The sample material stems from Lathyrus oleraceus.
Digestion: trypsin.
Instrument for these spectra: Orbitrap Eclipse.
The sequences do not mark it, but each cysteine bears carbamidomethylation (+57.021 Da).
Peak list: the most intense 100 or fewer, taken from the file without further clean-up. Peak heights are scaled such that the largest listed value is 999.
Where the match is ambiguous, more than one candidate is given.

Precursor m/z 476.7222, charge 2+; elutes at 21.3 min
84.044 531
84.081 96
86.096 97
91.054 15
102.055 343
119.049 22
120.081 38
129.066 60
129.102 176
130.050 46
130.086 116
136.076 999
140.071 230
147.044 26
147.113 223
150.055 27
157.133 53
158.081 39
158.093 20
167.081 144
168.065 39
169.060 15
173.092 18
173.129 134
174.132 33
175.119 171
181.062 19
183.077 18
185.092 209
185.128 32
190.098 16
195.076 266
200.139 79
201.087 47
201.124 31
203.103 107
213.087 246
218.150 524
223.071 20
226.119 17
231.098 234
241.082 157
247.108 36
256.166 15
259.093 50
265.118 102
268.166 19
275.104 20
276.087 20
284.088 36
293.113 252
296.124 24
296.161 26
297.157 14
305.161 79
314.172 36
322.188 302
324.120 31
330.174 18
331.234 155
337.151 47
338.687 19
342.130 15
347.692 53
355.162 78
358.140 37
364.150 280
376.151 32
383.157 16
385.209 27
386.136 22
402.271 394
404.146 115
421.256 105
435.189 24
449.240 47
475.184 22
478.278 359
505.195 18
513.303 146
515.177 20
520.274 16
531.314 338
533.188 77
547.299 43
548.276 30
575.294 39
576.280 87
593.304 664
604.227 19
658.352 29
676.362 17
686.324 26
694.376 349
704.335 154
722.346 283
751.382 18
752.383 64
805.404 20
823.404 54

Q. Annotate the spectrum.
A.
- 175.119: y1
- 322.188: y2
- 421.256: y3
- 593.304: y5
- 297.157: y5^2
- 722.346: y6
- 231.098: b2
- 158.093: y1-17
- 305.161: y2-17
- 576.280: y5-17
- 704.335: y6-18
- 213.087: b2-18
- 342.130: b3-18
- 102.055: a1
- 203.103: a2
- 84.044: immonium E-18
- 120.081: immonium F

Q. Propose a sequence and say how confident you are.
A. ETEN[+0.9840]GVFR
Match confidence: highly likely
Competing matches: -

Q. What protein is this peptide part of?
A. DUF21 domain-containing protein (KIW84_020221, A0A9D4Y6S5, Pisum sativum), residues 206 to 213.